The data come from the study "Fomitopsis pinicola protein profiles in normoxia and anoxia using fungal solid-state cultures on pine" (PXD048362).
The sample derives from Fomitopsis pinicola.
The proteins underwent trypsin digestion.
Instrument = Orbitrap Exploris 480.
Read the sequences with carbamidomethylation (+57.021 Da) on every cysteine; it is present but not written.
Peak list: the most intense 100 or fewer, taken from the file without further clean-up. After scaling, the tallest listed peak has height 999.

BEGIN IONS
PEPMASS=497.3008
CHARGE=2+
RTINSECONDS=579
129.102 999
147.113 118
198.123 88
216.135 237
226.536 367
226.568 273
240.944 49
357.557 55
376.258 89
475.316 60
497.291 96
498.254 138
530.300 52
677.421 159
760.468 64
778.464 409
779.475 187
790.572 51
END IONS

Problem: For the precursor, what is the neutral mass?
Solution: 992.587 Da = 2 × (m/z − 1.00728).

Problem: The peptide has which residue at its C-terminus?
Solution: K, that is, lysine.

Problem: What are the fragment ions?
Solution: 147.113 is y1 +K, 376.258 is y3 +TK, 677.421 is y6 +TTV, 778.464 is y7 +T, 216.135 is b2 +SK, 129.102 is y1-18, 760.468 is y7-18, 198.123 is b2-18

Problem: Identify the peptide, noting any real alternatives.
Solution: SKTTTVTKK
How sure: 99%

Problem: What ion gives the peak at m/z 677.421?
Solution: Ion: y6. m/z: 677.421. Corresponds to the last 6 residues (TTVTKK), charge 1+.

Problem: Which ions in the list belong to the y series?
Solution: y1, y3, y6 and y7.